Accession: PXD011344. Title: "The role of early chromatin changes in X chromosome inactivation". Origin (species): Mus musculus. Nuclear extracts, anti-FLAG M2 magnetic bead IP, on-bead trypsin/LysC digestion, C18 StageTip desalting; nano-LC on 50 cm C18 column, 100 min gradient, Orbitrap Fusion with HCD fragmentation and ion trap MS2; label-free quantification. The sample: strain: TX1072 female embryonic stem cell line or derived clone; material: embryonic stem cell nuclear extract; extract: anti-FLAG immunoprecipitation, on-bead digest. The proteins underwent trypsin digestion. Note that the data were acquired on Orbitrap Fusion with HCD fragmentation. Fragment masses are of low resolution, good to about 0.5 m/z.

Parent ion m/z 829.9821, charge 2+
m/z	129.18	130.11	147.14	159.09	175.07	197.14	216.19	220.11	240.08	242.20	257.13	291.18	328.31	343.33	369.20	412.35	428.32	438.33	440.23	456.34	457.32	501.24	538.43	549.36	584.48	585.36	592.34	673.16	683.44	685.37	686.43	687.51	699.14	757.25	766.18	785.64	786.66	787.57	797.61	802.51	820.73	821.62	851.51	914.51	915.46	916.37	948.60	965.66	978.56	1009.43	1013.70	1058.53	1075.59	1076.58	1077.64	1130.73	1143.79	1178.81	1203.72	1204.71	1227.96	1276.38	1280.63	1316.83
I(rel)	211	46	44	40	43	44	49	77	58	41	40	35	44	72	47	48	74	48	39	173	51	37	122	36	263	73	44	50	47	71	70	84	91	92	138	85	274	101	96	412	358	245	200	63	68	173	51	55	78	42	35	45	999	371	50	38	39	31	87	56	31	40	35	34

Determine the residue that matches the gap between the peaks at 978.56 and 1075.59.
The match is proline (P): gap 97.03, residue mass 97.05.

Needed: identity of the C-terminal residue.
Arginine, symbol R.

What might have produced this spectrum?
  KTLLKPPGYTGNLTR [confident, 98%]

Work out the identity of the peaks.
mz,ion
175.07,y1
978.56,y9
1075.59,y10
538.43,y10++
1203.72,y11
1316.83,y12
766.18,y14++
343.33,b3
456.34,b4
584.48,b5
1058.53,y10-NH3
757.25,y14-H2O++
438.33,b4-H2O
428.32,a4
820.73,precursor-H2O++
457.32,b4 isotope
585.36,b5 isotope
1076.58,y10 isotope
1204.71,y11 isotope

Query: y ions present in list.
y1, y9, y10, y11, y12 and y14.

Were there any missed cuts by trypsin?
Yes, 1: after K1.